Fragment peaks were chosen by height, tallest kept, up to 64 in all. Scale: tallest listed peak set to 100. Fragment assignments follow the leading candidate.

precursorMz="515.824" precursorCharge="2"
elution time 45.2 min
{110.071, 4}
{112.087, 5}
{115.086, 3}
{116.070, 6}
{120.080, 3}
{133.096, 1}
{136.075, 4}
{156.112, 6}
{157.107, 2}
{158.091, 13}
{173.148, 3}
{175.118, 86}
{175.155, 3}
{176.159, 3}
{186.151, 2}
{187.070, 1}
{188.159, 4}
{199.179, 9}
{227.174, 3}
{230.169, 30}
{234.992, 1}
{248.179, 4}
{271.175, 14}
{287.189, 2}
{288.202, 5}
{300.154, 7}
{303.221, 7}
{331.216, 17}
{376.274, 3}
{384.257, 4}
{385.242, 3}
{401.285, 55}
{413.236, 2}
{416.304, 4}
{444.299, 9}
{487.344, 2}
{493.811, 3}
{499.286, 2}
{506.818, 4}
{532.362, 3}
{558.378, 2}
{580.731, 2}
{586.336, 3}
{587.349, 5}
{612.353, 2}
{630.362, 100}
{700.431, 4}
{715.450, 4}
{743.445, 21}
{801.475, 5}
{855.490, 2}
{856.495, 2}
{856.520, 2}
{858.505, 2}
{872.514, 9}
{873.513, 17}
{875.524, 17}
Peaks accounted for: 630.362 = b4+, 175.118 = y1+, 401.285 = y3+, 230.169 = cleaved tag, 743.445 = b5+, 331.216 = b1+, 271.175 = y2-NH3+, 158.091 = y1-NH3+, 444.299 = b2+, 199.179 = int(II-CO), 300.154 = int(IAD), 303.221 = a1+, 288.202 = y2+, 112.087 = Imm-R-NH3, 587.349 = y5+, 506.818 = prec-H2O++, 715.450 = a5+, 700.431 = y6+, 416.304 = a2+, 384.257 = y3-NH3+, 227.174 = int(II), 157.107 = y1-H2O+, 612.353 = b4-H2O+, 499.286 = y4-NH3+, 413.236 = int(IADI), 487.344 = a3+, 187.070 = int(AD)
Putative IDs:
- [TMT6plex]-TIADIIR (confidence 90%)
Modifications: a TMT 6/10/11-plex tag on the N-terminus
Calculated mass: 1029.6385 Da
Share of listed intensity explained: 77%
Cleavages seen: 5 of 6
Neutral mass: 1029.633 Da
Residues the ladder does not order: A3-D4

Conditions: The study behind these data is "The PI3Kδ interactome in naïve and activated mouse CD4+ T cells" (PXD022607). The sample is from Mus musculus. Streptavidin pull-down of p110δ-AviTag or control from lysates; in-gel trypsin digestion; TMT10plex labelling; high-pH reversed-phase fractionation; nLC-MS/MS on Q Exactive Plus with HCD. Experimental condition: material: CD4+ T cell blasts; extract: streptavidin affinity purification; mixed: p110δ-AviTag vs control pull-down, unstimulated vs TCR-stimulated. Proteolysis was carried out with trypsin. How were the spectra acquired? On Q Exactive Plus, using HCD.